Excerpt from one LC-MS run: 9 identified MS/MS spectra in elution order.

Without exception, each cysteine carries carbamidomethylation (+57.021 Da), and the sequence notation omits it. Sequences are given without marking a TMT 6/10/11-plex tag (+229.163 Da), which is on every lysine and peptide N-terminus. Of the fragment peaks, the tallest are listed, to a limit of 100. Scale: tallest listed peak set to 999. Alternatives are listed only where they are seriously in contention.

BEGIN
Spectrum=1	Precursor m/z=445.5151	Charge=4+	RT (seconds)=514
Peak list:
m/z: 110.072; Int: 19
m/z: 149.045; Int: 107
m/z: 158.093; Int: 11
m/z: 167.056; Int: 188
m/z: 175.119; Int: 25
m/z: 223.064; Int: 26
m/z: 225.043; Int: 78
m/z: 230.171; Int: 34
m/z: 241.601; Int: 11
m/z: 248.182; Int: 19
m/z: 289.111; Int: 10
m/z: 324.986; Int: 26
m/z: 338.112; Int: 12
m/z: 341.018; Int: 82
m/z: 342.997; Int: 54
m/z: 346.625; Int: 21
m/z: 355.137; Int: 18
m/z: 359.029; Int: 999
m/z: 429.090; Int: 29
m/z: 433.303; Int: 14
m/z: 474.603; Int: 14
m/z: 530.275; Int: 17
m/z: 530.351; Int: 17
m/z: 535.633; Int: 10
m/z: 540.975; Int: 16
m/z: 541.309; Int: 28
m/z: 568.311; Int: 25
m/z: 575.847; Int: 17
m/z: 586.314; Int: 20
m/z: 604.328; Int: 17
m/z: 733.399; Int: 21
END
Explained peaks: y_2 +GK = 433.303, y_3 +P = 530.351, y_9²⁺ = 575.847, b_8-NH3²⁺ = 568.311, intact tag = 230.171
Assignment: ENRPQAARPPGK
Estimated probability: 0.90
Lower-ranked matches: n/a

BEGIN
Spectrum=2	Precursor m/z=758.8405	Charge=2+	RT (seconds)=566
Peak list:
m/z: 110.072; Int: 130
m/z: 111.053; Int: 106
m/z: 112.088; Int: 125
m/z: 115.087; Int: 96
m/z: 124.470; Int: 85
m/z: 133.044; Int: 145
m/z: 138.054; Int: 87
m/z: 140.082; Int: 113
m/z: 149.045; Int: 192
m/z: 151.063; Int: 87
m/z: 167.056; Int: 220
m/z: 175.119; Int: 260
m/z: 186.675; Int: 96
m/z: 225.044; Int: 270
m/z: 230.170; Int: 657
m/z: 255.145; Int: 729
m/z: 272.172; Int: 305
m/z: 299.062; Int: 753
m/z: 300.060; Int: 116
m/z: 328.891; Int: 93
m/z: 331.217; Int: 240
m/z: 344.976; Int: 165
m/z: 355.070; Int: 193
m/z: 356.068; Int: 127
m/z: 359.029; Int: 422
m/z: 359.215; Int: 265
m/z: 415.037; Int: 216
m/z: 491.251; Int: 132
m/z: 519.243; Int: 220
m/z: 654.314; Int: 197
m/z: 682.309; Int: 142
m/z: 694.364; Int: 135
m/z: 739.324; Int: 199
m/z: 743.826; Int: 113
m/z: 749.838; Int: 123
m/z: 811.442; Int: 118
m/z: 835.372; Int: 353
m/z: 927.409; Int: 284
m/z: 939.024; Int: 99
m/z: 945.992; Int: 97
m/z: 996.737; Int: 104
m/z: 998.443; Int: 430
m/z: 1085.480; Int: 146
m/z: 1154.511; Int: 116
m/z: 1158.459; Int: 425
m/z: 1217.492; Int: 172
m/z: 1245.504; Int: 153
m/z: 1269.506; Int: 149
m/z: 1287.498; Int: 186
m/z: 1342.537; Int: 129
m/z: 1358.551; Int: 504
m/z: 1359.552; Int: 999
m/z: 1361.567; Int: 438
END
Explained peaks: y_1 +R = 175.119, y_2 +P = 272.172, y_8 = 835.372, y_10 +CY = 1158.459, b_1 +E = 359.215, b_2 +C = 519.243, b_3 +Y = 682.309, b_4 +G = 739.324, b_6 +ST = 927.409, b_7 +A = 998.443, b_8 +S = 1085.480, b_9 +C = 1245.504, b_10 +P = 1342.537, y_2-NH3 = 255.145, a_1 = 331.217, a_2 = 491.251, a_3 = 654.314, precursor-H2O²⁺ = 749.838, R-NH3 immonium = 112.088, C(cam) immonium = 133.044, intact tag = 230.170
Assignment: ECYGSTASCPR
Estimated probability: 0.99
Lower-ranked matches: n/a

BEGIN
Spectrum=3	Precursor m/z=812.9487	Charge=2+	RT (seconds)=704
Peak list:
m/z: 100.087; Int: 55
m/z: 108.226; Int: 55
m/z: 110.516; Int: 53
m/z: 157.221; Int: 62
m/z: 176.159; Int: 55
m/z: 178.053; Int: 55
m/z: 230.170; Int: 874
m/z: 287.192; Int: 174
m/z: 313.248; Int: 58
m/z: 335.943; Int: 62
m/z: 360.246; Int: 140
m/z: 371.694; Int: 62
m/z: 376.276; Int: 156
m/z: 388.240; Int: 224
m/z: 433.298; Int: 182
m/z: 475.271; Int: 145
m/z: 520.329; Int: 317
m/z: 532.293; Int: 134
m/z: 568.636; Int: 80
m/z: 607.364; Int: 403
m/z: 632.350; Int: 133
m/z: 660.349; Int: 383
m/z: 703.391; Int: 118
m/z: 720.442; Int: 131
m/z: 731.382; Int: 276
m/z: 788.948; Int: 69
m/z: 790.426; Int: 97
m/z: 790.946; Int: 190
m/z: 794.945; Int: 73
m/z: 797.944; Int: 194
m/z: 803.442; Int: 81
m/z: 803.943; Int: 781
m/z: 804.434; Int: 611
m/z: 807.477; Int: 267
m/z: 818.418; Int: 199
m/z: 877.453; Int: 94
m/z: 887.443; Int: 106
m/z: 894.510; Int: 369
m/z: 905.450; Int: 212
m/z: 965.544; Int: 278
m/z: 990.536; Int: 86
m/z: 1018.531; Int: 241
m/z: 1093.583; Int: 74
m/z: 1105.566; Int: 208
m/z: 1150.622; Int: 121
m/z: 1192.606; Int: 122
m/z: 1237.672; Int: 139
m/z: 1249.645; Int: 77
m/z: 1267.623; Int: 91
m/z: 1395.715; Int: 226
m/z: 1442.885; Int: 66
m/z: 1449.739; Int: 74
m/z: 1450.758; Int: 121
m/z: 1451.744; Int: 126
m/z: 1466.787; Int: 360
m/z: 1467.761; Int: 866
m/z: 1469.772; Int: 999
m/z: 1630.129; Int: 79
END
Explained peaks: y_1 +K = 376.276, y_2 +G = 433.298, y_3 +S = 520.329, y_4 +S = 607.364, y_5 +L = 720.442, y_6 +S = 807.477, y_7 +S = 894.510, y_8 +A = 965.544, y_10 +GQ = 1150.622, y_11 +S = 1237.672, b_1 +G = 287.192, b_2 +T = 388.240, b_3 +S = 475.271, b_4 +G = 532.293, b_5 +Q = 660.349, b_6 +A = 731.382, b_7 +S = 818.418, b_8 +S = 905.450, b_9 +L = 1018.531, b_10 +S = 1105.566, b_11 +S = 1192.606, b_8-H2O = 887.443, a_2 = 360.246, a_6 = 703.391, a_7 = 790.426, a_8 = 877.453, a_9 = 990.536, precursor-H2O²⁺ = 803.943, precursor-NH3²⁺ = 804.434, intact tag = 230.170
Assignment: GTSGQASSLSSGK
Estimated probability: 0.99
Lower-ranked matches: n/a

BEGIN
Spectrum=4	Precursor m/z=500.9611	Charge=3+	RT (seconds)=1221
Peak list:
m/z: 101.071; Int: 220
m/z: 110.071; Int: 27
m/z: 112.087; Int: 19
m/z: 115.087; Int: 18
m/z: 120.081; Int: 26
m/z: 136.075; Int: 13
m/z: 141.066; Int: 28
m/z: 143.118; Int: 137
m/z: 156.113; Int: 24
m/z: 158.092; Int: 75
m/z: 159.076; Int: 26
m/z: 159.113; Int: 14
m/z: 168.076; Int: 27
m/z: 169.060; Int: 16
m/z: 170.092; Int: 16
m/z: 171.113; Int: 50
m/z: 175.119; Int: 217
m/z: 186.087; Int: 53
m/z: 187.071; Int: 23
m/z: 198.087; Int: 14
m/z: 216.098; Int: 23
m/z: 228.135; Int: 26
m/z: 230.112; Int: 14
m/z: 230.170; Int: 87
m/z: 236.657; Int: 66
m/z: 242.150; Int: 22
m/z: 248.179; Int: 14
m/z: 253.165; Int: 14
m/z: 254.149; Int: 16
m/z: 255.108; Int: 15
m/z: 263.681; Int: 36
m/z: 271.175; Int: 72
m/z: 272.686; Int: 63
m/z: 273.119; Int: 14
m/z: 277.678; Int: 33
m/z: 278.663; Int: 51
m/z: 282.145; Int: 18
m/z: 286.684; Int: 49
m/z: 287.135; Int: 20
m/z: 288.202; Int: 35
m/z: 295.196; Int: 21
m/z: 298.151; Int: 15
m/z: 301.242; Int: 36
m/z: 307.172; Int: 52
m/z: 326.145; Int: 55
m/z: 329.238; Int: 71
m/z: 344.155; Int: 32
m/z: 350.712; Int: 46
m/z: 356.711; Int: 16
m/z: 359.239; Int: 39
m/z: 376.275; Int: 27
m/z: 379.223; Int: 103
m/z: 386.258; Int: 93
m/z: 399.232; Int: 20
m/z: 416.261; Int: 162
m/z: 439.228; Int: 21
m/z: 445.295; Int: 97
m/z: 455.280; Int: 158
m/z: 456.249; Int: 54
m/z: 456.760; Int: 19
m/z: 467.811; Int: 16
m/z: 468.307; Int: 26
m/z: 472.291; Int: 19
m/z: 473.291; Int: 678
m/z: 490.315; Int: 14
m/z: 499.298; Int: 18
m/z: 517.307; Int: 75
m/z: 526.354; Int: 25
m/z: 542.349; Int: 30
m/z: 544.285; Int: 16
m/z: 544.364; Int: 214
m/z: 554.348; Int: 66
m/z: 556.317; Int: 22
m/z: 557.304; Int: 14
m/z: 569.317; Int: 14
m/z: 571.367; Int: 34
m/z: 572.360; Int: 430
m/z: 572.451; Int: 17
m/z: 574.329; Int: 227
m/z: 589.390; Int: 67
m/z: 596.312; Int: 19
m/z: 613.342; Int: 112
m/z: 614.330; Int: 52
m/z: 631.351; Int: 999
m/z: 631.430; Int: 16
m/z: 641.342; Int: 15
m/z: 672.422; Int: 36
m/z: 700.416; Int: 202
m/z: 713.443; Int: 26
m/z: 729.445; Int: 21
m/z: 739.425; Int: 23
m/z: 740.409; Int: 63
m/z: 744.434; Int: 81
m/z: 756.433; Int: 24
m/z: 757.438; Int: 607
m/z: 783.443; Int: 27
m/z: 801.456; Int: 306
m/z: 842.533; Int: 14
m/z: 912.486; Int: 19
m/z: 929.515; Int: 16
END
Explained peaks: y_1 +R = 175.119, y_2 +L = 288.202, y_3 +A = 359.239, y_4 +G = 416.261, y_5 +T = 517.307, y_6 +G = 574.329, y_7 +G = 631.351, y_8 +L = 744.434, y_9 +G = 801.456, y_10 +Q = 929.515, b_1 +V = 329.238, b_2 +G = 386.258, b_3 +S = 473.291, b_4 +V = 572.360, b_5 +Q = 700.416, b_6 +G = 757.438, y_1-NH3 = 158.092, y_2-NH3 = 271.175, y_4-NH3 = 399.232, y_5-H2O = 499.298, y_6-H2O = 556.317, y_6-NH3 = 557.304, y_6-H2O²⁺ = 278.663, y_7-H2O = 613.342, y_7-NH3 = 614.330, y_7-H2O²⁺ = 307.172, y_9-H2O = 783.443, y_10-NH3 = 912.486, b_3-H2O = 455.280, b_4-H2O = 554.348, b_6-H2O = 739.425, b_6-NH3 = 740.409, a_1 = 301.242, a_3 = 445.295, a_4 = 544.364, a_5 = 672.422, a_6 = 729.445, internal GT-H2O = 141.066, internal GL-CO = 143.118, internal GT = 159.076, internal GL = 171.113, internal QG = 186.087, internal GGT-H2O = 198.087, internal GGT = 216.098, internal VQ = 228.135, internal TGA = 230.112, internal GAL = 242.150, internal GGTG = 273.119, internal GTGA = 287.135, Q immonium = 101.071, R-NH3 immonium = 112.087, intact tag = 230.170
Assignment: VGSVQGLGGTGALR
Estimated probability: 0.99
Lower-ranked matches: n/a

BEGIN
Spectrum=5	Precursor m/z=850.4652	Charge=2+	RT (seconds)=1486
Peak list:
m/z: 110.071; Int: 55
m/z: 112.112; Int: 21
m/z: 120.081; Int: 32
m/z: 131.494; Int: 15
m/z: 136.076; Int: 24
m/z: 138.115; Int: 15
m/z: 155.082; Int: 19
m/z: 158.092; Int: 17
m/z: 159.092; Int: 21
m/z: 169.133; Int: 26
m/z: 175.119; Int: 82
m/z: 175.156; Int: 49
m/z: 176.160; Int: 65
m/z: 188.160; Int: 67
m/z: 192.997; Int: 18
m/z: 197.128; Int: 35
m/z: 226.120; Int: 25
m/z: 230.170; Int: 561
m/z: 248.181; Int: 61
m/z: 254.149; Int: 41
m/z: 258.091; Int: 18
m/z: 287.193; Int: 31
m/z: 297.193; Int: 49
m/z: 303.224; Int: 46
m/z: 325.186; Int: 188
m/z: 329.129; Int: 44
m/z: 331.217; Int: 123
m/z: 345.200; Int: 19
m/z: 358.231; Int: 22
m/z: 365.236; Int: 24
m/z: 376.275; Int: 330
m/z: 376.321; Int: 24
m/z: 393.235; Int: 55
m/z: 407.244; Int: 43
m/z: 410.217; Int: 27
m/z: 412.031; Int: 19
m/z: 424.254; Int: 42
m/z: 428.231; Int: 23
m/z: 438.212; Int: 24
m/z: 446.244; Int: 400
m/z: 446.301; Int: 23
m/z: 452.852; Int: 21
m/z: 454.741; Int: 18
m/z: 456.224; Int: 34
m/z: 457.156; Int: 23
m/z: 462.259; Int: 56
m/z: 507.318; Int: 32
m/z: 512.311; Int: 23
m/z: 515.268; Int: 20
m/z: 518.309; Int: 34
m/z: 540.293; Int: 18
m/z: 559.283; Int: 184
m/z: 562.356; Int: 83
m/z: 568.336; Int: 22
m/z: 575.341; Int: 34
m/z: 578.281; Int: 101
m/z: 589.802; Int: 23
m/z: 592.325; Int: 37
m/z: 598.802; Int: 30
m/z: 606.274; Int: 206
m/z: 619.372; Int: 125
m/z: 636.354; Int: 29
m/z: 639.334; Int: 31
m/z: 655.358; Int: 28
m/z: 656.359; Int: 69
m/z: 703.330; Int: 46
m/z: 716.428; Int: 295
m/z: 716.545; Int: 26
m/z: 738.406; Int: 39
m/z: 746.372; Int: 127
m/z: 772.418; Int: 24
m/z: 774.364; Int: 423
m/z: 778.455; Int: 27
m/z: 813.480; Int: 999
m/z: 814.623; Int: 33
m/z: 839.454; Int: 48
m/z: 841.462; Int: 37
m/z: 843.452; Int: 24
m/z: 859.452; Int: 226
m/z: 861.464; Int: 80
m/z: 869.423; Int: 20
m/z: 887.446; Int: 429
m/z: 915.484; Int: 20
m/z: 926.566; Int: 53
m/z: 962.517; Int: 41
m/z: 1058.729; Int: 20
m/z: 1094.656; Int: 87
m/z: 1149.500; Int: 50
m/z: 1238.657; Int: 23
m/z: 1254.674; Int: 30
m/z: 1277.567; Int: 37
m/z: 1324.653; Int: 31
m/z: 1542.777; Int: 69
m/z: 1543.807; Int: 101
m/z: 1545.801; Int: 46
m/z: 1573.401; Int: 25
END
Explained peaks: y_1 +K = 376.275, y_2 +W = 562.356, y_3 +G = 619.372, y_4 +P = 716.428, y_5 +P = 813.480, y_5²⁺ = 407.244, y_6 +L = 926.566, y_8 +PA = 1094.656, y_9 +C = 1254.674, b_1 +T = 331.217, b_2 +D = 446.244, b_3 +C = 606.274, b_4 +P = 703.330, b_5 +A = 774.364, b_6 +L = 887.446, b_10 = 1324.653, b_2-H2O = 428.231, a_1 = 303.224, a_3 = 578.281, a_5 = 746.372, a_6 = 859.452, precursor-H2O²⁺ = 841.462, internal PG = 155.082, internal CP = 258.091, internal CPA = 329.129, internal PPGW = 438.212, W immonium = 159.092, intact tag = 230.170
Assignment: TDCPALPPGWK
Estimated probability: 0.99
Lower-ranked matches: n/a
Further peaks fit a co-eluting peptide: TMLYTPQEMK [z=2] - b_2 = 462.259, y_2 = 507.318, b_3 = 575.341, y_3 = 636.354, b_4 = 738.406, b_5 = 839.454, y_5 = 861.464, y_6 = 962.517, y_8 = 1238.657

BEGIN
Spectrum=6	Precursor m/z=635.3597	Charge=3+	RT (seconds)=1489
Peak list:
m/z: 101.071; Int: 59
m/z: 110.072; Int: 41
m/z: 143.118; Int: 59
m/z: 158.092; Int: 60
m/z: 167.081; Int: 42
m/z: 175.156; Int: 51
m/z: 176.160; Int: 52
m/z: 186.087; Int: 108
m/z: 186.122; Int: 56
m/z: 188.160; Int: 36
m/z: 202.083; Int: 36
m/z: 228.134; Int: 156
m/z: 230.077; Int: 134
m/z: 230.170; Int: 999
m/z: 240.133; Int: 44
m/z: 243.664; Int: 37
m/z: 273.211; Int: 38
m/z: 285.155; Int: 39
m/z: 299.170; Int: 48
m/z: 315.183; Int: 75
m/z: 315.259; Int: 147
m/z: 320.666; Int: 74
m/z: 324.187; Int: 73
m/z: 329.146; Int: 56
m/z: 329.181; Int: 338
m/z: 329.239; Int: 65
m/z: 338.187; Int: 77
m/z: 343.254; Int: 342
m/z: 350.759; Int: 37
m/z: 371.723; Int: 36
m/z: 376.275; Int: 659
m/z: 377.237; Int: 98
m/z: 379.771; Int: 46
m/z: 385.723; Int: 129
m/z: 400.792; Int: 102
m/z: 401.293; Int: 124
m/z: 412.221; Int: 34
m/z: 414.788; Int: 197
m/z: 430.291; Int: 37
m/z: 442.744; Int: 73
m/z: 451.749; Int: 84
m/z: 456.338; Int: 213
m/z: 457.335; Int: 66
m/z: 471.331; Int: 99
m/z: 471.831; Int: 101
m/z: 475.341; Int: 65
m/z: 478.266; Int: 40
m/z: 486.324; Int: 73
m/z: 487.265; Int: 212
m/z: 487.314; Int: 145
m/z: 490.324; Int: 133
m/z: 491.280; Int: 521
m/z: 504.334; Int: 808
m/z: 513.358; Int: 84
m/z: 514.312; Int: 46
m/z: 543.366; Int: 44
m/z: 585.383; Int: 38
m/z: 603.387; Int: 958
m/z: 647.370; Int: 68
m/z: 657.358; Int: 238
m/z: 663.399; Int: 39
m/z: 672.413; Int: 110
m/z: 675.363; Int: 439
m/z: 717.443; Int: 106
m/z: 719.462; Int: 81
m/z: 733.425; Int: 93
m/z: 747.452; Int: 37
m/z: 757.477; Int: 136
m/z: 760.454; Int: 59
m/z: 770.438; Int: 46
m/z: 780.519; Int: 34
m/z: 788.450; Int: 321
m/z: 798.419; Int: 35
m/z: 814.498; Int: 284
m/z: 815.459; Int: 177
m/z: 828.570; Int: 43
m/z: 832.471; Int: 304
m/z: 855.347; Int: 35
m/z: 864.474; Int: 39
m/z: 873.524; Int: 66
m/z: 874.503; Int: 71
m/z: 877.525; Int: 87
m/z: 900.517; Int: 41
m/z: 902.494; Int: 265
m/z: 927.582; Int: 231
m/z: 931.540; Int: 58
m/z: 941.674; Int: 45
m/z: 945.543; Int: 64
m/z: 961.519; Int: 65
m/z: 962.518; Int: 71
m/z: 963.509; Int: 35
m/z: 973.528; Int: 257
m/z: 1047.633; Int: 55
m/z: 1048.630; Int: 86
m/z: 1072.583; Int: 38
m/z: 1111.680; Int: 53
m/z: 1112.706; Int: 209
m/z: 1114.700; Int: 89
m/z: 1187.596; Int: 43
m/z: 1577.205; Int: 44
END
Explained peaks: y_1 +K = 376.275, y_2 +Q = 504.334, y_4 +NV = 717.443, y_5 +D = 832.471, y_6 +V = 931.540, b_1 +F = 377.237, b_2 +N = 491.280, b_4 +PS = 675.363, b_5 +L = 788.450, b_6 +N = 902.494, b_7 +A = 973.528, y_2-H2O = 486.324, b_4-H2O = 657.358, b_5-H2O = 770.438, a_4 = 647.370, a_5 = 760.454, a_6 = 874.503, internal NAV = 285.155, internal LNA = 299.170, internal VDN = 329.146, internal NPSL = 412.221, Q immonium = 101.071, intact tag = 230.170
Assignment: FNPSLNAVDNVQK
Estimated probability: 0.99
Lower-ranked matches: n/a
Further peaks fit a co-eluting peptide: ILGPGLNK [z=2] - b_2 = 456.338, b_3 = 513.358, y_5 = 757.477, b_6 = 780.519, y_6 = 814.498, y_7 = 927.582

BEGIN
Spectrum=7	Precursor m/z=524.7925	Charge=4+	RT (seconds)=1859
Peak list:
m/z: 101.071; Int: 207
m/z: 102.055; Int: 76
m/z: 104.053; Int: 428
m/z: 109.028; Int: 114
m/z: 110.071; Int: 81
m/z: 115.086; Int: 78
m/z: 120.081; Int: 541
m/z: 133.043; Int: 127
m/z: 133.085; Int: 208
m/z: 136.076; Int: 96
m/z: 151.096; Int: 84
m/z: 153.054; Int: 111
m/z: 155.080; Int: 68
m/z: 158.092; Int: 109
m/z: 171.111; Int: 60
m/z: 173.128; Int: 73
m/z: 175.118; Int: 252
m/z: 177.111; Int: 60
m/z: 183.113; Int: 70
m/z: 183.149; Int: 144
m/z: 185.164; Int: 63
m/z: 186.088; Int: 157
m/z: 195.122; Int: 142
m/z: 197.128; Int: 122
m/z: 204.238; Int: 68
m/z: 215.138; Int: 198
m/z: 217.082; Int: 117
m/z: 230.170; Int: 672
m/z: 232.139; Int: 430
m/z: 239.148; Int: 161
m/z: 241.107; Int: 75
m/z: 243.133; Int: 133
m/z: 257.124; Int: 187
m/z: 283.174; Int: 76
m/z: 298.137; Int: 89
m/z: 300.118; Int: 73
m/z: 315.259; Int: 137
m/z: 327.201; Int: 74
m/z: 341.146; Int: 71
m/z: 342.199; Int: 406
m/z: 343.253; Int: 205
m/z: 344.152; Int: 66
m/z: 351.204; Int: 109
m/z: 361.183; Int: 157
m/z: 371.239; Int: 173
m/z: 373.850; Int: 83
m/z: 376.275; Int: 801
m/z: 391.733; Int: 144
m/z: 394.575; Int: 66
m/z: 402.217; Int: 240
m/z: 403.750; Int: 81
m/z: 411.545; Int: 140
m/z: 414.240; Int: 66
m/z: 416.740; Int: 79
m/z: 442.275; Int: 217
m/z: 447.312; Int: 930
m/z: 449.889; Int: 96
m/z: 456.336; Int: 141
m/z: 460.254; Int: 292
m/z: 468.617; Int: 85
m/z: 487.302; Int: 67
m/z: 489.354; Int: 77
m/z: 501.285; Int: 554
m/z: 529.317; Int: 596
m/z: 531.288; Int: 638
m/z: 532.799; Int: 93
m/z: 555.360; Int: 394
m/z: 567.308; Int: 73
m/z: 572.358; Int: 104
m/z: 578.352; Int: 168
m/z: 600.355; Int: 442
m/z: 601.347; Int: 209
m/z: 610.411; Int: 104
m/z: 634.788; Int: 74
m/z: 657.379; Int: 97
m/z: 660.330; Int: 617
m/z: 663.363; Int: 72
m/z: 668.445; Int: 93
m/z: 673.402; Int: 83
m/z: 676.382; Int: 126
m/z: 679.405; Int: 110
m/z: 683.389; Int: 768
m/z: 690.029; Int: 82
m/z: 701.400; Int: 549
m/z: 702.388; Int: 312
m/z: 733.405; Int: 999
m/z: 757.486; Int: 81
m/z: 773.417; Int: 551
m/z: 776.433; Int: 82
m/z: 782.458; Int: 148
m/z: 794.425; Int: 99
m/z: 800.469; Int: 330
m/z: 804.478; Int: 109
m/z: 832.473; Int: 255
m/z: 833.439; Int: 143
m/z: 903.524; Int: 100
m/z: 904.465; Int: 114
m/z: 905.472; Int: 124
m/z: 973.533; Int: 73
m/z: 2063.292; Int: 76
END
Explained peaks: y_1 +K = 376.275, y_2 +A = 447.312, y_3 +M = 578.352, y_4 +T = 679.405, y_5 +D = 794.425, b_1 +L = 343.253, b_3 +AD = 529.317, b_4 +F = 676.382, b_5 +G = 733.405, b_6 +V = 832.473, a_1 = 315.259, a_6 = 804.478, internal AGQ = 257.124, Q immonium = 101.071, M immonium = 104.053, F immonium = 120.081, intact tag = 230.170
Assignment: LADFGVAGQLTDTMAK
Estimated probability: 0.99
Lower-ranked matches: n/a

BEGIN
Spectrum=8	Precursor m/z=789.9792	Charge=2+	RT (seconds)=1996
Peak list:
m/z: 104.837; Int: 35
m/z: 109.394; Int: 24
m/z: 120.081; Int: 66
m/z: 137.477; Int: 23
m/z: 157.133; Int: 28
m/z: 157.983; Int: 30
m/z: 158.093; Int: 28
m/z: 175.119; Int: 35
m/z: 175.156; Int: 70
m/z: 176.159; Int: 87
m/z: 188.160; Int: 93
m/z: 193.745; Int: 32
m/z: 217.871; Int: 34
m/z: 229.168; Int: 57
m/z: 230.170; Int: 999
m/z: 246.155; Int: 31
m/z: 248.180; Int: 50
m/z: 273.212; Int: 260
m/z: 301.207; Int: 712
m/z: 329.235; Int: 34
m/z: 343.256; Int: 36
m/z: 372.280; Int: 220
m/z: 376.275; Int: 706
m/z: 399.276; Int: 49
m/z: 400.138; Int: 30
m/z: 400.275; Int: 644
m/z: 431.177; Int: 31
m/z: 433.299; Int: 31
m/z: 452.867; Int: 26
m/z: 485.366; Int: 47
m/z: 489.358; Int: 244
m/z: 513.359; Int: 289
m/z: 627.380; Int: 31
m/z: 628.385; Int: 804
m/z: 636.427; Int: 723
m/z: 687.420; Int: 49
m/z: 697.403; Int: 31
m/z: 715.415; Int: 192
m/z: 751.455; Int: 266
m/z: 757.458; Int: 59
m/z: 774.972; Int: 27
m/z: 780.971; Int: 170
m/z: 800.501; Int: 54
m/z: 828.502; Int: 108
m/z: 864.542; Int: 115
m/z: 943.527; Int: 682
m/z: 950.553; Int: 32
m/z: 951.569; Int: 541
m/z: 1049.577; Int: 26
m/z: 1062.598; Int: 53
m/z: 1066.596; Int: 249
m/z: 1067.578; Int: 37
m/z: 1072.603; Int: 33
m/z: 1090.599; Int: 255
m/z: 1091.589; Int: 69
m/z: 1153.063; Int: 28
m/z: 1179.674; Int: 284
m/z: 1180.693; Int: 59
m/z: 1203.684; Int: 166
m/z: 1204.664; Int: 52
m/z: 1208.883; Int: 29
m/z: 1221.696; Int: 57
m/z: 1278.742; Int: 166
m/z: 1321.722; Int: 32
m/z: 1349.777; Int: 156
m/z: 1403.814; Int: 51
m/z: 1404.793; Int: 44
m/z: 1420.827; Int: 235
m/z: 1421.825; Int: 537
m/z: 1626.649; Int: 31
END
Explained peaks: y_1 +K = 376.275, y_2 +L = 489.358, y_3 +F = 636.427, y_4 +D = 751.455, y_5 +L = 864.542, y_6 +S = 951.569, y_7 +D = 1066.596, y_8 +I = 1179.674, y_9 +V = 1278.742, b_1 +A = 301.207, b_2 +V = 400.275, b_3 +I = 513.359, b_4 +D = 628.385, b_5 +S = 715.415, b_6 +L = 828.502, b_7 +D = 943.527, b_8 +F = 1090.599, b_9 +L = 1203.684, y_7-NH3 = 1049.577, b_5-H2O = 697.403, a_1 = 273.212, a_2 = 372.280, a_3 = 485.366, a_5 = 687.420, a_6 = 800.501, a_8 = 1062.598, precursor-H2O²⁺ = 780.971, internal DSLD = 431.177, F immonium = 120.081, intact tag = 230.170
Assignment: AVIDSLDFLK
Estimated probability: 0.99
Lower-ranked matches: n/a

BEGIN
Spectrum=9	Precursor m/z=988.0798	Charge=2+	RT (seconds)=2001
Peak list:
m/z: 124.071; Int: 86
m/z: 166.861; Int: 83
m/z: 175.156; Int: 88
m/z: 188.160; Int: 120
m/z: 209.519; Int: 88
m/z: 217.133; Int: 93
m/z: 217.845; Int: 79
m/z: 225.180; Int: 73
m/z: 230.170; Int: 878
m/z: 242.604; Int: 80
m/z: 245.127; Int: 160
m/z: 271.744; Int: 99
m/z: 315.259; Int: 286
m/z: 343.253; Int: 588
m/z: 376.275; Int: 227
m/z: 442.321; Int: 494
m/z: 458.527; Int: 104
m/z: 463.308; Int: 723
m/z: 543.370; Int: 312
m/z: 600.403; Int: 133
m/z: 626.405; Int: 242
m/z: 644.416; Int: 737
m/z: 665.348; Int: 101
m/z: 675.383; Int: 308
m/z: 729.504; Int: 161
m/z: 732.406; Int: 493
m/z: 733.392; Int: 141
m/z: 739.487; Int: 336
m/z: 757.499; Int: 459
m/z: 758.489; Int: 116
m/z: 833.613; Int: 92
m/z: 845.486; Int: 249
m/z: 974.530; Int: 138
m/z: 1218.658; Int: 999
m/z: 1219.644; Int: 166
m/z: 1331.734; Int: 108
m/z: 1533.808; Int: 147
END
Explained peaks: y_1 +K = 376.275, y_2 +S = 463.308, y_4 +PD = 675.383, y_5 +G = 732.406, y_6 +I = 845.486, y_7 +E = 974.530, y_9 +PF = 1218.658, y_10 +L = 1331.734, b_1 +I = 343.253, b_2 +V = 442.321, b_3 +T = 543.370, b_4 +T = 644.416, b_5 +L = 757.499, b_4-H2O = 626.405, b_5-H2O = 739.487, a_1 = 315.259, a_5 = 729.504, internal PF-CO = 217.133, internal PF = 245.127, intact tag = 230.170
Assignment: IVTTLPFEIGPDSK
Estimated probability: 0.99
Lower-ranked matches: n/a

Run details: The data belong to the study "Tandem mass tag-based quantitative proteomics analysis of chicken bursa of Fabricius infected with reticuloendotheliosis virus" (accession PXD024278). Sample species: Gallus gallus. Sample details: strain: specific-pathogen-free chicken; material: bursa of Fabricius; fraction: 5. For digestion, trypsin was used. Measured on Q Exactive Plus (HCD).